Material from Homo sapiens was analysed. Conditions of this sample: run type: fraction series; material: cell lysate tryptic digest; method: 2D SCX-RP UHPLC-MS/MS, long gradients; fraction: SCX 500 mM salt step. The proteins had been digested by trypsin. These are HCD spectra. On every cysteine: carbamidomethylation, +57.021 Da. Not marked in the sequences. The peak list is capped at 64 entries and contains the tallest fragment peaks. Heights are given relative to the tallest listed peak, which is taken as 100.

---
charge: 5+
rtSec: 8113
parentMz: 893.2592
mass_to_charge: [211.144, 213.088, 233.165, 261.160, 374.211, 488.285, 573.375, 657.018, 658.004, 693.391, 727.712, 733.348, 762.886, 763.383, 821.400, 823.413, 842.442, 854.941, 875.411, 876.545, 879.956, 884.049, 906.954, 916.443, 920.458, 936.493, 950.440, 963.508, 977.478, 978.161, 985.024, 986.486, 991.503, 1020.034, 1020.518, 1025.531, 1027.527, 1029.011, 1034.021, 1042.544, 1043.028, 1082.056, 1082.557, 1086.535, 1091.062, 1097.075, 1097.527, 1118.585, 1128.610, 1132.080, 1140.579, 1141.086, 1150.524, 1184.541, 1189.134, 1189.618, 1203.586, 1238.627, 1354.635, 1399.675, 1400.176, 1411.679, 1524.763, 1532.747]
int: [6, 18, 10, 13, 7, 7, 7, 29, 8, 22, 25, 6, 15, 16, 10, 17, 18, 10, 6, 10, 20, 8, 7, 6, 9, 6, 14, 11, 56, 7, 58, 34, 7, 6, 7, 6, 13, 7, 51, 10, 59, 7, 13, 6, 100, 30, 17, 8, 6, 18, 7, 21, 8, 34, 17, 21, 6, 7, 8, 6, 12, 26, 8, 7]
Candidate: EPILNIHDLTQIHSDMNLPVPDPILLTNSHDGLDGPTYKK as its M+1 isotope
Estimated confidence: 90%
Elemental formula: C198H314N52O63S
Monoisotopic mass: 4460.2686 Da
Share of listed intensity explained: 64%
Bonds covered: 12 of 39
Protein's organism: Homo sapiens
Precursor neutral mass: 4461.260 Da (M+1 peak)
Order taken from the database: E1-I12, H13-N17, T27-D34, G35-K40
Annotated peaks: 211.144 int PI, 213.088 int PD, 261.160 y4-H2O++, 657.018 y18+++, 658.004 b17+++, 693.391 y6, 727.712 y20+++, 823.413 y15++, 854.941 b15-H2O++, 879.956 y16++, 920.458 b16-H2O++, 936.493 y17++, 977.478 b17-H2O++, 985.024 y18++, 986.486 b17++, 1025.531 y28+++, 1034.021 b18-H2O++, 1042.544 y19++, 1043.028 b18++, 1082.056 y20-H2O++, 1082.557 b19-H2O++, 1091.062 y20++, 1128.610 b10-H2O, 1132.080 b20-H2O++, 1140.579 y21++, 1141.086 b20++, 1189.134 y22++, 1189.618 b21++, 1238.627 b22-NH3++, 1532.747 y14